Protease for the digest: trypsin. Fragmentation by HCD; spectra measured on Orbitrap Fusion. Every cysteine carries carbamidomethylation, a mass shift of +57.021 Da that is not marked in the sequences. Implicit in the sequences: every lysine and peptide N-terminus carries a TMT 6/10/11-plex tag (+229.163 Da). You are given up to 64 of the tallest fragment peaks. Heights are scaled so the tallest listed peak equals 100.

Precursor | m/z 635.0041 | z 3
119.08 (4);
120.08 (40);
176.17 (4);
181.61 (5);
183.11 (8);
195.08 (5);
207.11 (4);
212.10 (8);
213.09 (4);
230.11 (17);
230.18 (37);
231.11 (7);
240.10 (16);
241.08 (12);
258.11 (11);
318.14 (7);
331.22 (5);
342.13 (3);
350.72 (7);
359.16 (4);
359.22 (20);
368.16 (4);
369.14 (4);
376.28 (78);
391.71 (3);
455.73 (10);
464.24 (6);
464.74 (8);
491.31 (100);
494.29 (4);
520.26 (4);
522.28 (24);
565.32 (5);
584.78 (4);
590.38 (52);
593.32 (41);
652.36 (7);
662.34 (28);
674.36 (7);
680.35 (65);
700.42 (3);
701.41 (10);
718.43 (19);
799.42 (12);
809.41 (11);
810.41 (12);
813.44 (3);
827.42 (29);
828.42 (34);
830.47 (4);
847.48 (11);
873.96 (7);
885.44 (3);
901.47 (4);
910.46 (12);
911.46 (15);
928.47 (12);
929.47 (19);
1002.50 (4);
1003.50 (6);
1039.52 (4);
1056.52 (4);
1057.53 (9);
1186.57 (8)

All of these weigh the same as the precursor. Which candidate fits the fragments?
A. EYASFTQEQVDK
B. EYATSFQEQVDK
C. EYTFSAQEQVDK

Answer: A
Totals of matched b and y ions: 12 for A, 10 for B and 9 for C.

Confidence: 99%
Peak labels:
120.08: F immonium
212.10: internal TQ-H2O
230.11: internal TQ
240.10: internal QE-H2O
258.11: internal QE
331.22: a1
350.72: y4-H2O++
359.22: b1
376.28: y1
491.31: y2
494.29: a2
522.28: b2
565.32: a3
590.38: y3
593.32: b3
652.36: a4
662.34: b4-H2O
680.35: b4
700.42: y4-H2O
701.41: y4-NH3
718.43: y4
799.42: a5
809.41: b5-H2O
827.42: b5
830.47: y5-NH3
847.48: y5
910.46: b6-H2O
928.47: b6
1039.52: b7-NH3
1056.52: b7